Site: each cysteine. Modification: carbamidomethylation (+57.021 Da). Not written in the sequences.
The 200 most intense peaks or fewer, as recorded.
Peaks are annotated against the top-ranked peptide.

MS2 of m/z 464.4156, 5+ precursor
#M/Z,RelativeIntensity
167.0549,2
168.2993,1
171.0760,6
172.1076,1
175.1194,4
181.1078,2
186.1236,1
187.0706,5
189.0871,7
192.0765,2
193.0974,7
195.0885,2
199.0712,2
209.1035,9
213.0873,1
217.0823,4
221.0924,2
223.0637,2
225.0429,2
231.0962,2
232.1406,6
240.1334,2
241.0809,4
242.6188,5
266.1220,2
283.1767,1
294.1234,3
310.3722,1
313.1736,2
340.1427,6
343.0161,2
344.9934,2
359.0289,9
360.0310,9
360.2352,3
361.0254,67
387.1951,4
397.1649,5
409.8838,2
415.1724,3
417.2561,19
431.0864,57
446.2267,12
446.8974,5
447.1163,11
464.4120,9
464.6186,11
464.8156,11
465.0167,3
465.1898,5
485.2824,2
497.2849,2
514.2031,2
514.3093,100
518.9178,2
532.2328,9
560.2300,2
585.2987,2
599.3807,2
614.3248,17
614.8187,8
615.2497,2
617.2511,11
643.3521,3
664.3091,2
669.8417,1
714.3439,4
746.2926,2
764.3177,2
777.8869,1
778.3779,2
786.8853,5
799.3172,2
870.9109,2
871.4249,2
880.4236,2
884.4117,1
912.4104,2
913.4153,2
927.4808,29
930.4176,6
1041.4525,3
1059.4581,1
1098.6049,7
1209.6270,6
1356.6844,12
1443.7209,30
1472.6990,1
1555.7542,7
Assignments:
| m/z | ion |
|---|---|
| 514.3093 | y5 |
| 1443.7209 | y13 |
| 417.2561 | y4 |
| 614.3248 | y11++ |
| 1356.6844 | y12 |
| 617.2511 | b6 |
| 209.1035 | internal-AH |
| 464.4120 | precursor^5 |
| 532.2328 | a5 |
| 1098.6049 | y10 |
| 193.0974 | internal-GY-CO |
| 189.0871 | internal-ES-CO |
| 232.1406 | y2 |
| 340.1427 | b3 |
| 1209.6270 | y11-H2O |
| 786.8853 | y14++ |
| 397.1649 | b4 |
| 187.0706 | internal-GE |
| 175.1194 | y1 |
| 217.0823 | internal-ES |
| 415.1724 | internal-HGYG |
| 360.2352 | y3 |
| 643.3521 | y6 |
| 746.2926 | b7 |
| 313.1736 | y6-H2O++ |
| 409.8838 | y11+++ |
| 199.0712 | internal-ES-H2O |
| 560.2300 | b5 |
| 485.2824 | y9++ |
| 497.2849 | y5-NH3 |
| 870.9109 | y16-H2O++ |
| 195.0885 | internal-HG |
| 181.1078 | internal-AH-CO |
| 221.0924 | internal-GY |
| 778.3779 | y14-NH3++ |
| 172.1076 | y5+++ |
| 669.8417 | y12-H2O++ |
| 283.1767 | internal-PGK |
| 186.1236 | internal-GK |
Best hit: MAHGYGEESEEERGLEPGKGR (99%)
Modified residues: none; Calculated mass: 2317.0393 Da; Mass error: +1.0 ppm; Explained intensity: 49%; Cleavages seen: 16 of 20; From protein: Secretogranin-1 (CHGB, P05060); Residues: 397-417; Organism: Homo sapiens; Order not fixed by the main ion series: M1-H3, R13-L15

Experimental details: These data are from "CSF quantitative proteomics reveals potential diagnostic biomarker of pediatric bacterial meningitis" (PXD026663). The sample was sourced from Homo sapiens. Recorded for this sample: material: cerebrospinal fluid. Digestion was done with trypsin. The instrument was Q Exactive. Fragment m/z values are singly charged equivalents where a charge could be assigned, and as recorded otherwise.